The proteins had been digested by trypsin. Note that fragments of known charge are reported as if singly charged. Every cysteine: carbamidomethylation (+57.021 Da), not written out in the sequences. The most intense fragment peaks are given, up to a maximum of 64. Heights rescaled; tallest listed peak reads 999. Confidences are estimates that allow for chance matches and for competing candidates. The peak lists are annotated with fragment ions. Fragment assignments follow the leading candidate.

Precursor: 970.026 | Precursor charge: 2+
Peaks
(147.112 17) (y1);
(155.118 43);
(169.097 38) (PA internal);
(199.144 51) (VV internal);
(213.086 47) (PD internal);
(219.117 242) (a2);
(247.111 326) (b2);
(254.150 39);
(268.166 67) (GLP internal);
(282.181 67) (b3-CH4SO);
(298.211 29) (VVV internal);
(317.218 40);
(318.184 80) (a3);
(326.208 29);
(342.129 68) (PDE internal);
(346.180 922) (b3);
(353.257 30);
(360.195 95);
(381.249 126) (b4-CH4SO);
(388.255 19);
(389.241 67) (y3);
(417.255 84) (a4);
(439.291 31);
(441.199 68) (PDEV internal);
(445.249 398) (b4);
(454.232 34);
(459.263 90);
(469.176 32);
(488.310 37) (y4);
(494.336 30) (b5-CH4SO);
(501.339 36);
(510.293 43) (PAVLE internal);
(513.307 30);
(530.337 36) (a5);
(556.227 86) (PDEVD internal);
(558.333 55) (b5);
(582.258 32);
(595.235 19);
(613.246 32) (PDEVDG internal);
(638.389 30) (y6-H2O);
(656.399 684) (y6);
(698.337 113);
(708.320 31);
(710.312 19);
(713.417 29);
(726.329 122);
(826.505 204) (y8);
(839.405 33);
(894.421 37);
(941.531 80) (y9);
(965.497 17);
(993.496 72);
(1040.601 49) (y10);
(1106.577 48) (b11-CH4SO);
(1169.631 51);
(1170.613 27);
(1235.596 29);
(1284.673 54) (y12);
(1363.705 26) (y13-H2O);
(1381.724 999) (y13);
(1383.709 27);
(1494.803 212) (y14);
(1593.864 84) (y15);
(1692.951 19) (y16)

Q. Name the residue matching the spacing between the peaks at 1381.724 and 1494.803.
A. They sit 113.079 apart, and that matches leucine or isoleucine (L/I) (residue mass 113.084).

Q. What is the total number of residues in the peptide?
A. It has 18 residues.

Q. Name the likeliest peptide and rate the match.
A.
#1 M[Oxidation]VVVLPDEVDGLPAVLEK - 99%

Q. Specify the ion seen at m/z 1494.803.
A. The ion y14 gives the peak at m/z 1494.803; it corresponds to the last 14 residues (LPDEVDGLPAVLEK), charge 1+.

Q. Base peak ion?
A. The signal at m/z 1381.724 is annotated y13: the last 13 residues (PDEVDGLPAVLEK), charge 1+.

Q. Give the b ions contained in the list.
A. b2, b3, b4 and b5.